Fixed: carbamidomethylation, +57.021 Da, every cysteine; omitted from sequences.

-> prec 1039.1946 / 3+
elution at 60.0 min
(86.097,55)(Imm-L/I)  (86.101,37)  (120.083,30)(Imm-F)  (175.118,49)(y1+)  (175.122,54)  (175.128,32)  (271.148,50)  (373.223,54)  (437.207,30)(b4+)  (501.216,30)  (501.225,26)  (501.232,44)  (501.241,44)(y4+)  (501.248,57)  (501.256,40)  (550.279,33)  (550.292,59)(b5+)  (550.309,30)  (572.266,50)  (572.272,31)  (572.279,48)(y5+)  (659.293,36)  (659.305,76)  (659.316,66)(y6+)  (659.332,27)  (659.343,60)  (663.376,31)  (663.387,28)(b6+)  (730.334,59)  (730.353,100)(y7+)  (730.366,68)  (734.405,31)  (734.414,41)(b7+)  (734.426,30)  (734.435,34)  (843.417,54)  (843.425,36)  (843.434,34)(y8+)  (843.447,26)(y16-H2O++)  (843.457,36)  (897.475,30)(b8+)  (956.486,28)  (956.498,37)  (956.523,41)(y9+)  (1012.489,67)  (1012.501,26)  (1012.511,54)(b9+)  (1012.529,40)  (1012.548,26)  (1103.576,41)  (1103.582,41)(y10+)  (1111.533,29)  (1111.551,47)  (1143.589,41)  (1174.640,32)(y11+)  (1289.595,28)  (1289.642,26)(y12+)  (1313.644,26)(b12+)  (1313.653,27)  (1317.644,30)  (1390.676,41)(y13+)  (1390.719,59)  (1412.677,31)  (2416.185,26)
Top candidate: LAHDIIAYDVSDVLSITDAFLLASAPNDR
Confidence in the match: 0.99
PTMs: none
Chemical formula: C139H219N35O46
Theoretical neutral mass: 3114.5873 Da
Matched intensity: 34%
Species: Streptomyces globisporus
Observed mass: 3114.562 Da
Order not fixed by the main ion series: L1-D4, V10-D12, V13-I16, P26-D28

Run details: The origin of the sample is Streptomyces globisporus. Mycelium sonicated in ammonium bicarbonate, TCA/acetone precipitation, DTT reduction, iodoacetamide alkylation, trypsin/LysC digestion; microflow C18 LC (90 min gradient) on a TripleTOF 5600, positive ESI, data-dependent acquisition. Conditions of this sample: material: mycelium; setting: rhizosphere isolate of wild medicinal plants; medium: ISP-4 broth; time: 3 days growth; extract: intracellular proteins, tryptic digest. Enzyme used for proteolysis: trypsin. Mass spectrometer: TripleTOF 5600.